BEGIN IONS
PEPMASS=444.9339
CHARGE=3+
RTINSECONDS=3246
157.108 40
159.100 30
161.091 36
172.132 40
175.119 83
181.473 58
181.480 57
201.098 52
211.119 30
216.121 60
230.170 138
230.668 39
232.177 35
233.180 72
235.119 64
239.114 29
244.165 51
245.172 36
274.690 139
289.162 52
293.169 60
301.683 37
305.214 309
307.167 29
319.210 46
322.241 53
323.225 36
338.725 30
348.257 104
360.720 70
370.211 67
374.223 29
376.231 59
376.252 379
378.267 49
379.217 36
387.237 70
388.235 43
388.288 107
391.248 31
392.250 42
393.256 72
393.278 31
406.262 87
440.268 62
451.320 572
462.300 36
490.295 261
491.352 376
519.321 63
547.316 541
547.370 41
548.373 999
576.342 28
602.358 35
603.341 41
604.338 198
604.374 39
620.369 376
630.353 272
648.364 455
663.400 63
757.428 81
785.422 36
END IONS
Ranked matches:
1) (tmtpro)-ANGTHPK(tmtpro): 0.99
Formula: C46[13C]14H99N13[15N]4O16
Monoisotopic mass: 1331.7807 Da
Precursor mass error: -0.6 ppm
Explained intensity: 63%
Peak identities:
mz,ion
548.373,y2
451.320,y1
547.316,b3
648.364,b4
376.252,b1
620.369,a4
305.214,tag ion
630.353,b4-H2O
490.295,b2
274.690,y2²⁺
348.257,a1
757.428,a5
235.119,int. HP
519.321,a3
462.300,a2
785.422,b5
211.119,int. TH-CO
239.114,int. TH

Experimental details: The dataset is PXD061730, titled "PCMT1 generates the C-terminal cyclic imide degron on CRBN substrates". The study covers Homo sapiens and Mus musculus. Recorded for this sample: run type: fraction series; material: hippocampus; tmt channels: wild type and Crbn knockout mice (4 each); fraction: 10. The protease used was trypsin. Instrument: Orbitrap Eclipse; fragmentation: HCD.